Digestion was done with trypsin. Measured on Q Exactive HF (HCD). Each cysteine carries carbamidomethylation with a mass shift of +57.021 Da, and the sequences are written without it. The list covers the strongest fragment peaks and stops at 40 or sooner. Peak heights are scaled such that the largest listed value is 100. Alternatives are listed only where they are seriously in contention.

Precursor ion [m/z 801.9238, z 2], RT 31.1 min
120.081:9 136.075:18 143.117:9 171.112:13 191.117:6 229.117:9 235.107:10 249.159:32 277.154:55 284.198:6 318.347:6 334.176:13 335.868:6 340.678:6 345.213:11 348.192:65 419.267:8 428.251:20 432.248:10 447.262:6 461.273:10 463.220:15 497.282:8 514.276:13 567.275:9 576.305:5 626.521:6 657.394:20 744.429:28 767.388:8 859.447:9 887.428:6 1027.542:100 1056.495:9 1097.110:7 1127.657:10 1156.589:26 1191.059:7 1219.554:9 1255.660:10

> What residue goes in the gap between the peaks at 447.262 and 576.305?
Gap of 129.043 observed, consistent with residue mass 129.043 for glutamate (E).

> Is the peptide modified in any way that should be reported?
No, nothing to report.

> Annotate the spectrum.
imm Y	136.075
int AV-CO	143.117
int AV	171.112
int VE	229.117
int YA	235.107
a2	249.159
b2	277.154
int YAV	334.176
b3	348.192
a4	419.267
b4	447.262
y5	461.273
int YAVE	463.220
y11 2+	514.276
int PADSPV	567.275
b5	576.305
y7	657.394
y8	744.429
y9	859.447
y11	1027.542
y12	1156.589
b12	1255.660

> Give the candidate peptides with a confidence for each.
1. IYAVEPADSPVLSGGK: 0.99

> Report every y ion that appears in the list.
y5, y7, y8, y9, y11 and y12.

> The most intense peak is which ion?
m/z 1027.542 is assigned as y11, that is, the last 11 residues (PADSPVLSGGK), charge 1+.

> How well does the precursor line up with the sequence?
Computed m/z 801.9223, giving +1.8 ppm error.